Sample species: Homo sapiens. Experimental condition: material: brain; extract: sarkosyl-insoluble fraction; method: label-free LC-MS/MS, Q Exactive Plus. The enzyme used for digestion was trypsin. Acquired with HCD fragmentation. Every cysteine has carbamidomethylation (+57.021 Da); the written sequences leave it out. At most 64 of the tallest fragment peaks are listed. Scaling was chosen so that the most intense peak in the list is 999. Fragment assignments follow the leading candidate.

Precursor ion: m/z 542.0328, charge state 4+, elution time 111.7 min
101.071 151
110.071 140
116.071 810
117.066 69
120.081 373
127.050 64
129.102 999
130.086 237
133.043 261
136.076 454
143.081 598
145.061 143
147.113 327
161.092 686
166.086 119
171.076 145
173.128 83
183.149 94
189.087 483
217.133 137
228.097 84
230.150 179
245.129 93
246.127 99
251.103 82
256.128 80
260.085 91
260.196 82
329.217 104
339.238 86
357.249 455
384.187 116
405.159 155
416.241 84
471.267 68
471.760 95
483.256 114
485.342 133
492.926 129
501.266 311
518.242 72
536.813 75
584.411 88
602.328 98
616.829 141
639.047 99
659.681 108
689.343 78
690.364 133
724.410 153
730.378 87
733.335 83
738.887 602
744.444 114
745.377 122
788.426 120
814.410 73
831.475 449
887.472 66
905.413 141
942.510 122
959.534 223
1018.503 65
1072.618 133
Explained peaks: 129.102 is y1-H2O, 161.092 is a2, 738.887 is y12²⁺, 189.087 is b2, 357.249 is y3, 831.475 is y7, 120.081 is F immonium, 147.113 is y1, 133.043 is C(cam) immonium, 130.086 is y1-NH3, 959.534 is y8, 230.150 is internal TK, 405.159 is internal PFC, 101.071 is Q immonium, 171.076 is b2-H2O, 616.829 is y10²⁺, 217.133 is internal PF-CO, 1072.618 is y9, 485.342 is y4, 690.364 is y11²⁺, 492.926 is y12³⁺, 942.510 is y8-NH3, 788.426 is y13²⁺, 744.444 is y6, 659.681 is y17³⁺, 329.217 is internal TKV, 602.328 is y15³⁺, 471.760 is y8-NH3²⁺, 245.129 is internal PF, 584.411 is y5, 730.378 is y12-NH3²⁺, 339.238 is y3-H2O, 228.097 is b3-H2O, 416.241 is y7²⁺, 733.335 is internal PFCLQS, 260.196 is y2, 689.343 is b7, 536.813 is y9²⁺, 518.242 is internal PFCL, 471.267 is y8-H2O²⁺
Assignment: STGDTKVPFCLQSCVKPLK
Probability: 0.99
Error: +0.0 ppm
Intensity explained: 66%
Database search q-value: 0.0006
Protein: Glutaminase kidney isoform, mitochondrial (GLS, O94925)
Position in protein: 274-292
Protein's organism: Homo sapiens
Termini: one end was not made by the enzyme
Residues whose order the peaks leave open: S1-T2, G3-D4, T5-K6